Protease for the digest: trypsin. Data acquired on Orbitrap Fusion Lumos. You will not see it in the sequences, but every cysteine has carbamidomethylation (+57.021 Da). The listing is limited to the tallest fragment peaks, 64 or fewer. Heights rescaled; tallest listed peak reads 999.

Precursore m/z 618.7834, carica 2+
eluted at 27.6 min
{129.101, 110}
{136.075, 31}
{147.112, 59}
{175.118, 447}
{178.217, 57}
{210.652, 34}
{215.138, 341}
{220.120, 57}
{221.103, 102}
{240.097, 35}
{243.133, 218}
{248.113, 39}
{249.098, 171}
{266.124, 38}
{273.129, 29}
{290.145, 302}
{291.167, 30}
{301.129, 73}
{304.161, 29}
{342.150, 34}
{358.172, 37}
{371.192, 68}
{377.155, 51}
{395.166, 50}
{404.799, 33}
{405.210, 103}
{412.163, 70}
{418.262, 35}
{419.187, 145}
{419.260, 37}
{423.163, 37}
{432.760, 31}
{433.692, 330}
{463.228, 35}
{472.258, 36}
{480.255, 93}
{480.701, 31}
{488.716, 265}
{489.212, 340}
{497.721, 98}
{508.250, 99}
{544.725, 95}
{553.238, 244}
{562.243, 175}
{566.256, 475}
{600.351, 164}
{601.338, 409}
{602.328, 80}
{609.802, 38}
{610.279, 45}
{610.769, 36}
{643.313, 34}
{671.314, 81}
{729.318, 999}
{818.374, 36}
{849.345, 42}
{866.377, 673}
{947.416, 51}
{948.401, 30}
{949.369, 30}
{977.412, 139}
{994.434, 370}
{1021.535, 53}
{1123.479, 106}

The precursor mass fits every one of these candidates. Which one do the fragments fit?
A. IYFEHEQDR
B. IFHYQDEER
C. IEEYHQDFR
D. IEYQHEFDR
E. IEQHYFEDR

E
Ion types: b and y; matched: 5 for A, 5 for B, 6 for C, 10 for D and 17 for E.

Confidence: high, 99%
Assigned peaks: imm. Y (136.08); y1 (175.12); a2 (215.14); b2 (243.13); internal QH (266.12); y2 (290.15); internal HY (301.13); b3 (371.19); internal EQH-H2O (377.16); internal EQH (395.17); y3 (419.19); y6++ (433.69); a4 (480.26); y7-H2O++ (488.72); y7-NH3++ (489.21); y7++ (497.72); b4 (508.25); y8-H2O++ (553.24); y8++ (562.24); y4 (566.26); b5 (671.31); y5 (729.32); b6 (818.37); y6-NH3 (849.35); y6 (866.38); b7 (947.42); y7-NH3 (977.41); y7 (994.43); y8 (1123.48)